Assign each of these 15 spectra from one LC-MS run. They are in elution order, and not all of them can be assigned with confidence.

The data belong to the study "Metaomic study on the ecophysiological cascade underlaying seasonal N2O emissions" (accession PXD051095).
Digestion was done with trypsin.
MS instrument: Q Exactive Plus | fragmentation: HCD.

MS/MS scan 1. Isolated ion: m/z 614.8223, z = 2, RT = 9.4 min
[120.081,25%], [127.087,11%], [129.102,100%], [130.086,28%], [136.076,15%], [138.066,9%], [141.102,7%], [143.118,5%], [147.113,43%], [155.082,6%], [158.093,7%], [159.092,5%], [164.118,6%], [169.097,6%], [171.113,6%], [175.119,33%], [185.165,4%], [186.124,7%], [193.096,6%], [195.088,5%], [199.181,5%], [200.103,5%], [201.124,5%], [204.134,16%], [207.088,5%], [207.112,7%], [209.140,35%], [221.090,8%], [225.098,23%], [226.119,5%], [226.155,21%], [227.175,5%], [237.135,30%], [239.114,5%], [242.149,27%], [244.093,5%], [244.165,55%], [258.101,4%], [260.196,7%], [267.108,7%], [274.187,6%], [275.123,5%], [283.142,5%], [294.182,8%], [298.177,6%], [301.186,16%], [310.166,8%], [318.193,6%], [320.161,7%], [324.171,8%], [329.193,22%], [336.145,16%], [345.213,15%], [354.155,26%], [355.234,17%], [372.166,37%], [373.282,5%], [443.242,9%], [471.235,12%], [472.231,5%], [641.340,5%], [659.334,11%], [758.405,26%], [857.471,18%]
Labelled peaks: 120.08 = Imm-F, 129.10 = y1-H2O, 130.09 = y1-NH3, 147.11 = y1, 207.11 = a2, 226.16 = y2-H2O, 244.17 = y2, 345.21 = y3, 354.16 = b3-H2O, 372.17 = b3, 443.24 = a4, 471.24 = b4, 641.34 = b6, 659.33 = y6, 758.41 = y7, 857.47 = y8
Call: FSHVVAQDTPK
Assignment confidence: 0.75
Observed mass: 1227.630 Da

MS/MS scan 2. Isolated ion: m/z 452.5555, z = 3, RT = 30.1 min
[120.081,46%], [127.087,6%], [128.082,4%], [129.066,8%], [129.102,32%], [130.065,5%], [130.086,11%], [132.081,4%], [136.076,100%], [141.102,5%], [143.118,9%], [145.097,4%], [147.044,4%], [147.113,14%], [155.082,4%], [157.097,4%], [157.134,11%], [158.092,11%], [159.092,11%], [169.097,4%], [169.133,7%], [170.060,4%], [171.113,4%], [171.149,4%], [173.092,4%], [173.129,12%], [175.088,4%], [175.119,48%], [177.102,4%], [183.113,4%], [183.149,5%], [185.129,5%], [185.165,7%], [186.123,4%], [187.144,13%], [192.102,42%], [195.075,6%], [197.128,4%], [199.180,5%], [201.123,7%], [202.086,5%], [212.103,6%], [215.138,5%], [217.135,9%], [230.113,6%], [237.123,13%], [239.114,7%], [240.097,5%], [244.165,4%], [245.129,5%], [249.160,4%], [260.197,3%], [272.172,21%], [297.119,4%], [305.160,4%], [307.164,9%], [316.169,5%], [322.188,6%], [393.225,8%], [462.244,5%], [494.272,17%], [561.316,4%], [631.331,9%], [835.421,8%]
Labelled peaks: 120.08 = Imm-F, 136.08 = Imm-Y, 145.10 = TA-CO internal, 155.08 = TA-H2O internal, 158.09 = y1-NH3, 173.09 = TA internal, 175.12 = y1, 212.10 = TQ-H2O internal, 230.11 = TQ internal, 237.12 = a2, 239.11 = HT internal, 305.16 = y2-NH3, 307.16 = y5-H2O 2+, 316.17 = y5 2+, 322.19 = y2, 393.23 = y3, 494.27 = y4, 631.33 = y5, 835.42 = y7
Call: YTQQGFHTAFR
Assignment confidence: 0.75
Observed mass: 1354.645 Da

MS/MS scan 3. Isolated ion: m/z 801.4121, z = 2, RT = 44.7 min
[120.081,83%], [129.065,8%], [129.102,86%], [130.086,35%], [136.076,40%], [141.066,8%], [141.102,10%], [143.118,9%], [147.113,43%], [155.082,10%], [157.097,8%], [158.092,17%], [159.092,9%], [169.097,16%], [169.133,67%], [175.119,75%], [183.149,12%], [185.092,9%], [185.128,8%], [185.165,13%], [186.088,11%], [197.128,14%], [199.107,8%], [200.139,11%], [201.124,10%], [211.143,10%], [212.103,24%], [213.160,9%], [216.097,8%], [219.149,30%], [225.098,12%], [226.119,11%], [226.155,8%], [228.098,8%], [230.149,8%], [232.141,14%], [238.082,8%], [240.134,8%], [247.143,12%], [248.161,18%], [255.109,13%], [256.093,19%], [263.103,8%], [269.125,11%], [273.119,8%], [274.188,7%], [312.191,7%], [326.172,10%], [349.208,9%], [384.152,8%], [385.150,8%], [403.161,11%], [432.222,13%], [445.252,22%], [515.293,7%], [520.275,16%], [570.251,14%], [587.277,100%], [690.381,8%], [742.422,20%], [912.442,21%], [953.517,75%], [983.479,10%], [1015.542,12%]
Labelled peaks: 129.10 = y1-H2O, 130.09 = y1-NH3, 147.11 = y1, 230.15 = y2-H2O, 248.16 = y2, 255.11 = b2-NH3, 273.12 = GNT internal, 326.17 = DPL internal, 349.21 = y3, 520.28 = y5, 570.25 = b5-NH3, 587.28 = b5, 690.38 = y7, 912.44 = b8, 983.48 = b9, 1015.54 = y10
Call: RDVTDPLDAVGNTTK
Assignment confidence: 0.99
Theoretical neutral mass: 1600.8057 Da; From protein: K(+)-insensitive pyrophosphate-energized proton pump (hppA, A0A6A7RSJ2); Observed mass: 1600.810 Da

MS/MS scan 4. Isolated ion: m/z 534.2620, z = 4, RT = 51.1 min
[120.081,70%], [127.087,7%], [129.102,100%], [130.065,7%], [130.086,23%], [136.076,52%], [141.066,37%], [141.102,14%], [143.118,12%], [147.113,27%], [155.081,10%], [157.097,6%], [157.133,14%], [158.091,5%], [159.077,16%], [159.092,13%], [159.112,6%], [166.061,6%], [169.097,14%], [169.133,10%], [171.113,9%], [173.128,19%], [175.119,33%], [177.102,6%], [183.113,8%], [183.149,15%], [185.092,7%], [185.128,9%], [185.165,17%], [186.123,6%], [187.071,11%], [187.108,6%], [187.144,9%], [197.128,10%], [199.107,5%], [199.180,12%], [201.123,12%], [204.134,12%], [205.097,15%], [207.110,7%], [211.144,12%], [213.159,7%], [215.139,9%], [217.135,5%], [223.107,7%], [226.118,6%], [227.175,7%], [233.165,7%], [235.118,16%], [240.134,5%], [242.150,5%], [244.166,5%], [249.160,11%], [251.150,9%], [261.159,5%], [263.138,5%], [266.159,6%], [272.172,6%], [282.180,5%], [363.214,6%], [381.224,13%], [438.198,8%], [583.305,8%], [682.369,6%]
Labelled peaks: 120.08 = Imm-F, 129.10 = y1-H2O, 130.09 = y1-NH3, 147.11 = y1, 159.08 = a2, 187.07 = b2, 226.12 = GPA internal, 266.16 = y2-H2O, 363.21 = y3-H2O, 381.22 = y3, 438.20 = PGPAD internal, 583.31 = y5, 682.37 = y6
Call: ADMKPGPADGFDIHVMAPHK
Assignment confidence: 0.90
Theoretical neutral mass: 2133.0136 Da; Observed mass: 2133.019 Da

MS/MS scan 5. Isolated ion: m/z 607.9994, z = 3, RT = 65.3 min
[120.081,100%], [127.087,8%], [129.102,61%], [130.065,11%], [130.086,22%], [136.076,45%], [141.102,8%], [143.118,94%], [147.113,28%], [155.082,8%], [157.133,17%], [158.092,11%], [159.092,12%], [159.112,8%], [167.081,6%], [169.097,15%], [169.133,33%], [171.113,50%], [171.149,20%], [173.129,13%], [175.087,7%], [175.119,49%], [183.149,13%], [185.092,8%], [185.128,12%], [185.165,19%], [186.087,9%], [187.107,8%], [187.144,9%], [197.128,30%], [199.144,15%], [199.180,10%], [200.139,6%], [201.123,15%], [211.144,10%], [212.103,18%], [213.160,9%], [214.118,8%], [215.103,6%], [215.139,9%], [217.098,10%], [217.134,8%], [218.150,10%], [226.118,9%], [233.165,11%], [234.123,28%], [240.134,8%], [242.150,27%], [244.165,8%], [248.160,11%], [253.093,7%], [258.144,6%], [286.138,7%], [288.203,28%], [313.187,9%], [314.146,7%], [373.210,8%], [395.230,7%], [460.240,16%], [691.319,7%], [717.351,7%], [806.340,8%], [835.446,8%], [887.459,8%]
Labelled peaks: 120.08 = Imm-F, 129.10 = y1-H2O, 130.09 = y1-NH3, 143.12 = a2, 147.11 = y1, 171.11 = b2, 242.15 = b3, 248.16 = y2, 313.19 = b4, 395.23 = y3
Call: AVAAVNADKAQALAMFTK at M+2
Assignment confidence: 0.75
Observed mass: 1820.976 Da (M+2 peak)

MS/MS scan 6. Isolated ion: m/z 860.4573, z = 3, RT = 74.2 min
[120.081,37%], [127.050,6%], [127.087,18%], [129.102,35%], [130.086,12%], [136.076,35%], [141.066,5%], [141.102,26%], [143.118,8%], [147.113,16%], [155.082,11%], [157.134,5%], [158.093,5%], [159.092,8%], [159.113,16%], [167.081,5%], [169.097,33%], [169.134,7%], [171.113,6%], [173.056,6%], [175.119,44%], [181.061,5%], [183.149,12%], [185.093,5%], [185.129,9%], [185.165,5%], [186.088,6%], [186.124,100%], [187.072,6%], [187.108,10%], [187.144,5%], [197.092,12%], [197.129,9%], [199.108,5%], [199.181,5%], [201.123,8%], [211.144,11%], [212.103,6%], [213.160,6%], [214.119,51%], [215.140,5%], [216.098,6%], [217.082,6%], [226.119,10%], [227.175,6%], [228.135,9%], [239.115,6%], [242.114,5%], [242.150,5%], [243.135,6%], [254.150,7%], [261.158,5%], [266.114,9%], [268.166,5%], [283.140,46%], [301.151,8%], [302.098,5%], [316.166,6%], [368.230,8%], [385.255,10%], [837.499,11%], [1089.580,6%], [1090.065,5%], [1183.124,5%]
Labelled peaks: 158.09 = y1-NH3, 175.12 = y1, 186.12 = a2, 197.09 = b2-NH3, 214.12 = b2, 283.14 = b3-H2O, 301.15 = b3, 302.10 = GDE internal, 368.23 = y3-NH3, 385.26 = y3, 837.50 = y8
Call: NVSVGDELQSGQGAEIRPGNALPLR at M+2
Assignment confidence: 0.85
Theoretical neutral mass: 2576.3307 Da; From protein: Large ribosomal subunit protein uL2 (rplB, R4Z258); Observed mass: 2578.350 Da (M+2 peak)

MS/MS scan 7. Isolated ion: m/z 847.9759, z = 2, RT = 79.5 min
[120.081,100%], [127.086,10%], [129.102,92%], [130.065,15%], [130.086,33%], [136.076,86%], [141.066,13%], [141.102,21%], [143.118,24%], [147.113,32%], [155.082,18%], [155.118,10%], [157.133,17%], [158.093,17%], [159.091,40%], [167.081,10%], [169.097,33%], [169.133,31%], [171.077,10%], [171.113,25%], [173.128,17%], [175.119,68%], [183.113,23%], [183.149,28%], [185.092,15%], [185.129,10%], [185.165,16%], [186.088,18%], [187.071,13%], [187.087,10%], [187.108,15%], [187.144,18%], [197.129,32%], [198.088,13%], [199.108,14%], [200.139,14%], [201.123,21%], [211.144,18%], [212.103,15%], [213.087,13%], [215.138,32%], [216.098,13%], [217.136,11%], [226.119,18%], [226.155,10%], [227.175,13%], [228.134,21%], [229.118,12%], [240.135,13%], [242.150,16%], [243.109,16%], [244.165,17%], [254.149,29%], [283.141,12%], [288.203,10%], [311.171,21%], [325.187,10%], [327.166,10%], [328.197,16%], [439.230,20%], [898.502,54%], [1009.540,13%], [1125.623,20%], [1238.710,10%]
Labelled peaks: 158.09 = a3, 175.12 = y1, 186.09 = b3, 243.11 = b4, 288.20 = y2, 439.23 = b6-H2O, 898.50 = y8, 1009.54 = y9-NH3, 1125.62 = y10, 1238.71 = y11
Call: GGAGLTLVQPGEEVVLR
Assignment confidence: 0.90
Theoretical neutral mass: 1693.9363 Da; Observed mass: 1693.937 Da

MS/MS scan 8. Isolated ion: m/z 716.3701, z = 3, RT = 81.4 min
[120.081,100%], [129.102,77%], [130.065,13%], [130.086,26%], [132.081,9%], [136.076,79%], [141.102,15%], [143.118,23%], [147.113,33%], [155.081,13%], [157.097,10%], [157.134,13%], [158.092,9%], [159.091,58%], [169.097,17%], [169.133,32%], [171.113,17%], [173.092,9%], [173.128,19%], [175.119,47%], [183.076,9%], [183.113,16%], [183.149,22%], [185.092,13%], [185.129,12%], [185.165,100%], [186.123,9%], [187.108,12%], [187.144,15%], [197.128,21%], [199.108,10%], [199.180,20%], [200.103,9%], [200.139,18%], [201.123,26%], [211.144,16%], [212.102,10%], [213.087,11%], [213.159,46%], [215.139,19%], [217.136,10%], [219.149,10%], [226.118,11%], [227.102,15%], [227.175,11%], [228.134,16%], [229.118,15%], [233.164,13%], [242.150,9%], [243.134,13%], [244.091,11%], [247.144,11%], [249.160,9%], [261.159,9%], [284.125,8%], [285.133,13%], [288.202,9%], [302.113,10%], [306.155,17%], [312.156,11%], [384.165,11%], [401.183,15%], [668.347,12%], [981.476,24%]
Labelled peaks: none
Call: unknown
Observed mass: 2146.088 Da

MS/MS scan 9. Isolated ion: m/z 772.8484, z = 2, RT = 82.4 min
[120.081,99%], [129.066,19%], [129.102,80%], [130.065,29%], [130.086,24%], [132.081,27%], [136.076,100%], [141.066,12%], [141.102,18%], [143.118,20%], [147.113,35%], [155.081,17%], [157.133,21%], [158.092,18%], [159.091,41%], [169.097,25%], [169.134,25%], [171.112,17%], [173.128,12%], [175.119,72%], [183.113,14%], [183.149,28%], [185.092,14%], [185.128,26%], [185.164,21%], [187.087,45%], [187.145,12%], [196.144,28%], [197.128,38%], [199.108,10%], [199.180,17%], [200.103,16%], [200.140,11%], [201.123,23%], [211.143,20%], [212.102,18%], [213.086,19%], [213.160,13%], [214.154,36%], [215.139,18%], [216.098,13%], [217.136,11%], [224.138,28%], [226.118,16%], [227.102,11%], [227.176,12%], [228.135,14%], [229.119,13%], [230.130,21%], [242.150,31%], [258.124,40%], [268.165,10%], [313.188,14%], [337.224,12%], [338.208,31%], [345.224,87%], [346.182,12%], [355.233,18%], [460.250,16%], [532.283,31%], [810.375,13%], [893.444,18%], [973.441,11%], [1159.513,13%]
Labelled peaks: 136.08 = Imm-Y, 158.09 = y1-NH3, 159.09 = Imm-W, 175.12 = y1, 230.13 = a2, 258.12 = b2, 346.18 = y4, 532.28 = y6, 810.38 = y8, 973.44 = y9, 1159.51 = y10
Call: AWQWYYDSVGGGR
Assignment confidence: 0.99
Theoretical neutral mass: 1543.6844 Da; Observed mass: 1543.682 Da

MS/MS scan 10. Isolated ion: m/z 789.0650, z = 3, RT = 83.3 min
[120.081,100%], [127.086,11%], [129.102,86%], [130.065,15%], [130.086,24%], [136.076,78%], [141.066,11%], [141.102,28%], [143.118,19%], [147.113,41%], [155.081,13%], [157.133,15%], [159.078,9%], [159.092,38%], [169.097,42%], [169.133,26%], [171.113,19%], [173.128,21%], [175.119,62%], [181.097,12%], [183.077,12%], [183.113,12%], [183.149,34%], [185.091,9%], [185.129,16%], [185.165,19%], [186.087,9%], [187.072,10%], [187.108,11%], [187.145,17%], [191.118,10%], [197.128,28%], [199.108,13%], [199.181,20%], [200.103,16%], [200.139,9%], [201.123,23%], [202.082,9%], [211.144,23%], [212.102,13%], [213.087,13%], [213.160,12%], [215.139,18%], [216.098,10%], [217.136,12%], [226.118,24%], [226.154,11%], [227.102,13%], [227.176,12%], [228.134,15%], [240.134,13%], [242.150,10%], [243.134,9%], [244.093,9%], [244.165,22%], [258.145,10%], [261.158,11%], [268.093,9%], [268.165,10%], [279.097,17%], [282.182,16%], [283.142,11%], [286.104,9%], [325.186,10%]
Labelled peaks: 129.10 = y1-H2O, 130.09 = y1-NH3, 147.11 = y1, 200.14 = a2, 228.13 = b2
Call: QVIGGNVATAAAARAMADHGADAVK
Assignment confidence: 0.40
Other possibilities: AGIQRVESYYTQSRMLDGYK [0.05]
More than one peptide fits the precursor and some of the fragments.
Observed mass: 2364.173 Da

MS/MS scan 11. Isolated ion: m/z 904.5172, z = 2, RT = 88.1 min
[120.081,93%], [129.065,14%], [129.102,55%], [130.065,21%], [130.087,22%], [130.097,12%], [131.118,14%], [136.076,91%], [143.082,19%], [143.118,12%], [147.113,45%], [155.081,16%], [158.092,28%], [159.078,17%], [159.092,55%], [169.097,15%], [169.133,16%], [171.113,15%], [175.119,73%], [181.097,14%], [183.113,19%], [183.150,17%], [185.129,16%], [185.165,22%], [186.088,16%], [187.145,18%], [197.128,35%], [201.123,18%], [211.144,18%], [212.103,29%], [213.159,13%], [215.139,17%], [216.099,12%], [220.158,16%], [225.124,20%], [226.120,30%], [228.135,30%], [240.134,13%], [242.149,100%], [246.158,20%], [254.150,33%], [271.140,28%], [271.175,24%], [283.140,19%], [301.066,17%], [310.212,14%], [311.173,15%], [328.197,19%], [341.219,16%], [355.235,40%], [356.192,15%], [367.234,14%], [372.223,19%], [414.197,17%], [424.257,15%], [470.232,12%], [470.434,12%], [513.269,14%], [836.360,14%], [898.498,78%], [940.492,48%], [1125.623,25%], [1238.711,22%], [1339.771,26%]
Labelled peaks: 143.12 = a2, 158.09 = y1-NH3, 171.11 = b2, 175.12 = y1, 186.09 = GGA internal, 228.14 = b3, 242.15 = AGL internal, 271.18 = y2-NH3, 283.14 = QPG internal, 328.20 = a5, 341.22 = LVQ internal, 356.19 = b5, 898.50 = y8, 1125.62 = y10, 1238.71 = y11, 1339.77 = y12
Call: LGGAGLTLVQPGEEVVLR
Assignment confidence: 0.90
Theoretical neutral mass: 1807.0203 Da; Observed mass: 1807.020 Da

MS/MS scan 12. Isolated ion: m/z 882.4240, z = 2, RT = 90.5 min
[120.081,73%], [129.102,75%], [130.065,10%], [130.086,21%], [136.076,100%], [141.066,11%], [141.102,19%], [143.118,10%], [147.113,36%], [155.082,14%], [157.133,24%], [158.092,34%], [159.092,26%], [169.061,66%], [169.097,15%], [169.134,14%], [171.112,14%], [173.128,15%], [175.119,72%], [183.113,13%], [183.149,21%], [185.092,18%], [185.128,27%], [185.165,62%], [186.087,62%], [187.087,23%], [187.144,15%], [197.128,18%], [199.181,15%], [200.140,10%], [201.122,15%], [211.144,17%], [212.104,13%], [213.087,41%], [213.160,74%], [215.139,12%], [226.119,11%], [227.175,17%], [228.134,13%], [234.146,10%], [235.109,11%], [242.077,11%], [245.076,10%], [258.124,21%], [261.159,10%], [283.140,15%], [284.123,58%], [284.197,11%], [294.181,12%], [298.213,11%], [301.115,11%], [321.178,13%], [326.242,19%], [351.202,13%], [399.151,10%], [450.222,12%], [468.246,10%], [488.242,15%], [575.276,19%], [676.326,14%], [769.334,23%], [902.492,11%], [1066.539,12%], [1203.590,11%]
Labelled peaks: 120.08 = Imm-F, 129.10 = y1-H2O, 130.09 = y1-NH3, 147.11 = y1, 158.09 = a2, 169.06 = b2-NH3, 186.09 = b2, 234.15 = y2, 284.12 = ADP internal, 284.20 = LIG internal, 298.21 = IAL internal, 301.12 = b3, 321.18 = y3, 399.15 = ADPD internal, 450.22 = y4, 468.25 = PDAIA internal, 769.33 = y7, 1066.54 = y10
Call: NADPDAIALIGFDESSK at M+1
Assignment confidence: 0.50
Observed mass: 1762.833 Da (M+1 peak)

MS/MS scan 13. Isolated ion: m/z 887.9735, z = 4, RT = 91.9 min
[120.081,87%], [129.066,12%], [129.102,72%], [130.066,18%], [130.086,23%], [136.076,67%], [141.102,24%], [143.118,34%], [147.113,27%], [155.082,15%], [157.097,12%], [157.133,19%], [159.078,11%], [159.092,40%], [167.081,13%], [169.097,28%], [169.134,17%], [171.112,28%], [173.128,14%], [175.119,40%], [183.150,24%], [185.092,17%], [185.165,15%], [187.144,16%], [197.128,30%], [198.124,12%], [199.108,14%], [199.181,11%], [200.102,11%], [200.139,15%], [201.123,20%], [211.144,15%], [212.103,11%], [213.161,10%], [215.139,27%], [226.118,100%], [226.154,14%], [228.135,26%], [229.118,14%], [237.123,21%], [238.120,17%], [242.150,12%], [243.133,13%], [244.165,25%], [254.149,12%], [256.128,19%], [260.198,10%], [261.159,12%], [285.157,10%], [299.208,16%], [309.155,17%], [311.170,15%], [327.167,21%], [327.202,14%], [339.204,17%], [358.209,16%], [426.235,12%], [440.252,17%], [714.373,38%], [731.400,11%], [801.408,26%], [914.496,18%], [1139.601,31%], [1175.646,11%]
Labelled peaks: 129.10 = y1-H2O, 130.09 = y1-NH3, 136.08 = Imm-Y, 143.12 = a2, 147.11 = y1, 171.11 = b2, 200.14 = a3, 226.15 = y2-H2O, 228.14 = b3, 238.12 = PAS-H2O internal, 244.17 = y2, 256.13 = PAS internal, 299.21 = a4, 327.17 = PASA internal, 327.20 = b4, 339.20 = LPQ internal, 358.21 = y3, 426.24 = PQIS internal, 440.25 = PASAI internal, 714.37 = y7, 801.41 = y8, 914.50 = y9, 1139.60 = y11
Call: VAGVVGHLNSGTTIPASAIYNQSGLPQISPSATNPK at M+2
Assignment confidence: 0.85
Theoretical neutral mass: 3545.8478 Da; From protein: Leucine-, isoleucine-, valine-, threonine-, and alanine-binding protein (ACCUM_0680, A0A5S4ETG5); Observed mass: 3547.865 Da (M+2 peak)

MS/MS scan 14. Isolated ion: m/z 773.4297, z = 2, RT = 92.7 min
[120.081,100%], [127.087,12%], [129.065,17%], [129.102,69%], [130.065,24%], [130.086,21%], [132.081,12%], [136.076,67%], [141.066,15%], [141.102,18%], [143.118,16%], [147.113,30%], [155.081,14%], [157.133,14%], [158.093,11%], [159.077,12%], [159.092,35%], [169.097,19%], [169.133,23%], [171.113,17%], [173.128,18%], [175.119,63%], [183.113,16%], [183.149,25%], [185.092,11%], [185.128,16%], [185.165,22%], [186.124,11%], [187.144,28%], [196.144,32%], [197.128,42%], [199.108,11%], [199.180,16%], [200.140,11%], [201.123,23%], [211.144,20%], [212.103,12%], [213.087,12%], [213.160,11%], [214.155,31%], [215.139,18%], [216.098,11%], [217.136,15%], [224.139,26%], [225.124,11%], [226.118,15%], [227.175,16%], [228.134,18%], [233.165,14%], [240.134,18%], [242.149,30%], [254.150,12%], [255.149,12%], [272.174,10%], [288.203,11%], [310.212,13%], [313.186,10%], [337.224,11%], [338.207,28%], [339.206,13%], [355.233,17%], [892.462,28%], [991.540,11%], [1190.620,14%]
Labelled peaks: 120.08 = Imm-F, 158.09 = y1-NH3, 175.12 = y1, 214.16 = a2, 224.14 = b2-H2O, 225.12 = b2-NH3, 242.15 = b2, 288.20 = y2, 313.19 = LAQ internal, 337.22 = b3-H2O, 338.21 = b3-NH3, 355.23 = b3, 892.46 = y8, 991.54 = y9, 1190.62 = y11
Call: QLLAQVSQFANGLR at M+1
Assignment confidence: 0.75
Observed mass: 1544.845 Da (M+1 peak)

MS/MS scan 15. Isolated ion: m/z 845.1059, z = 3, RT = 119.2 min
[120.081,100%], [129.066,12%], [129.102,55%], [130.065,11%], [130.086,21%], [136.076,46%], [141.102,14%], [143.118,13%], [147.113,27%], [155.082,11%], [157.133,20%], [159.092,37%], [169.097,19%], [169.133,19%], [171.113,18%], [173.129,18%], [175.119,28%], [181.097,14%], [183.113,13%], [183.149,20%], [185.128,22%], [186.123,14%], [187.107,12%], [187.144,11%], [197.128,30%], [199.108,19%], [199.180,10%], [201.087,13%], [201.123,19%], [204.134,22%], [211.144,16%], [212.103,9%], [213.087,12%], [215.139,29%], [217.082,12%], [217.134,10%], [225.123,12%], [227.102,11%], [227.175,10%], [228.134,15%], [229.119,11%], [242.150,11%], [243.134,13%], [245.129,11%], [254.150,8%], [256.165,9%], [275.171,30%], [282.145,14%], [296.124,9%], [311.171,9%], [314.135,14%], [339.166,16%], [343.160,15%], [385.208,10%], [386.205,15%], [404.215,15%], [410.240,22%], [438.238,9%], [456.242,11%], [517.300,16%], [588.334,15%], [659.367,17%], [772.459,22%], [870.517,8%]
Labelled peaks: 120.08 = Imm-F, 129.10 = y1-H2O, 130.09 = y1-NH3, 147.11 = y1, 186.12 = y2-H2O, 187.11 = y2-NH3, 204.13 = y2, 215.14 = a2, 225.12 = b2-H2O, 228.13 = IGG internal, 243.13 = b2, 256.17 = IAA internal, 275.17 = y3, 282.15 = b3-H2O, 296.12 = PTD-H2O internal, 314.14 = PTD internal, 339.17 = b4-H2O, 385.21 = AAIE internal, 386.21 = y4-H2O, 404.22 = y4, 438.24 = b5-H2O, 456.24 = b5, 517.30 = y5, 588.33 = y6, 659.37 = y7, 772.46 = y8
Call: EIGGVFAPTDVTDTDQIIAAIEAGK at M+2
Assignment confidence: 0.90
Theoretical neutral mass: 2530.2803 Da; From protein: Putative short-chain dehydrogenase/reductase SDR (BN381_210100, R4YYK4); Observed mass: 2532.296 Da (M+2 peak)